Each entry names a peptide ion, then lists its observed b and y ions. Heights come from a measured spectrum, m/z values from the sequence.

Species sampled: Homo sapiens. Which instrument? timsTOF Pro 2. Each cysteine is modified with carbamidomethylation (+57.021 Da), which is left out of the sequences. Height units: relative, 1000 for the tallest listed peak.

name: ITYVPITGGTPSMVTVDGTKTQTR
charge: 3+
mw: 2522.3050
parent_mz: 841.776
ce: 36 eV
mass/charge	int	annotation
378.20	167	b3
404.23	198	y3
477.27	506	b4
574.32	352	b5
603.33	62	y11^2
687.41	210	b6
760.89	444	y14^2
788.46	327	b7
791.44	500	y7
811.41	370	y15^2
839.93	407	y16^2
845.48	228	b8
868.44	414	y17^2
918.96	333	y18^2
975.50	500	y19^2
1024.03	1000	y20^2
1073.56	710	y21^2
1106.58	68	y10
1155.09	167	y22^2
1205.62	173	y23^2
1423.72	179	y13
1520.77	278	y14

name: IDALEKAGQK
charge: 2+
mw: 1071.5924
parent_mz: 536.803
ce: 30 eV
mass/charge	int	annotation
229.12	371	b2
300.16	427	b3
332.19	581	y3
403.23	413	y4
413.24	392	b4
531.32	336	y5
542.28	287	b5
660.37	1000	y6
670.38	524	b6
773.45	566	y7
798.44	364	b8
844.49	665	y8
926.49	357	b9
959.52	266	y9

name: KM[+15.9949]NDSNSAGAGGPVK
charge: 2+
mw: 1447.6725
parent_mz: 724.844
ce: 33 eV
mass/charge	int	annotation
390.18	1000	b3
400.26	413	y4
505.21	520	b4
585.34	373	y7
743.40	653	y9
944.48	493	y11
1059.51	586	y12
1106.45	133	b12
1173.55	360	y13
1320.58	453	y14

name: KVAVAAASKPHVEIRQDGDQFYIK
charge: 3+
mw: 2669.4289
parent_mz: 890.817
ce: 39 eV
mass/charge	int	annotation
469.31	454	b5
540.35	144	b6
570.33	495	y4
691.86	1000	y11^2
698.39	402	y5
698.42	361	b8
826.51	258	b9
901.01	402	b17^2
922.97	866	y15^2
987.02	474	y16^2
987.03	814	b19^2
1030.53	577	y17^2
1101.57	598	y19^2
1124.60	928	b21^2
1137.09	598	y20^2
1186.62	516	y21^2
1206.13	474	b22^2
1222.14	371	y22^2
1262.67	732	b23^2
1271.67	948	y23^2

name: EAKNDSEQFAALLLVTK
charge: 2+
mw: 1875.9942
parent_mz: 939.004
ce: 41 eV
mass/charge	int	annotation
329.18	583	b3
347.23	1000	y3
558.25	611	b5
645.28	306	b6
686.48	514	y6
757.52	472	y7
828.56	319	y8
975.62	153	y9
1304.61	319	b12
1530.78	569	b14

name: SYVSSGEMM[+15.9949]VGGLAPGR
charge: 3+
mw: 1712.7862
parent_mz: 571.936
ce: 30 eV
mass/charge	int	annotation
251.10	482	b2
329.19	850	y3
350.17	283	b3
400.23	244	y4
437.20	274	b4
437.23	208	y9^2
502.75	235	y10^2
513.31	361	y5
524.24	277	b5
570.34	298	y6
581.26	163	b6
595.79	154	y12^2
627.36	1000	y7
639.30	117	y13^2
682.82	187	y14^2
710.30	199	b7
726.43	840	y8
732.35	81	y15^2
841.34	160	b8
873.46	123	y9
988.38	66	b9
1004.50	111	y10
1087.44	63	b10
1133.54	142	y11
1190.57	33	y12
1201.49	148	b12
1277.60	90	y13

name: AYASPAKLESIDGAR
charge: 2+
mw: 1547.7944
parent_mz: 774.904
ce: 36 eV
mass/charge	int	annotation
235.11	726	b2
303.18	524	y3
306.14	298	b3
393.18	786	b4
418.20	286	y4
561.27	131	b6
618.32	726	y6
747.36	917	y7
802.45	595	b8
860.45	714	y8
931.49	1000	b9
1059.58	286	y10
1156.63	536	y11
1246.63	131	b12

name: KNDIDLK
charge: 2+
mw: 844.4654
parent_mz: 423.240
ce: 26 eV
mass/charge	int	annotation
243.15	648	b2
260.20	1000	y2
358.17	419	b3
375.22	406	y3
471.26	432	b4
488.31	419	y4
586.28	804	b5
603.33	432	y5
699.37	459	b6
717.38	487	y6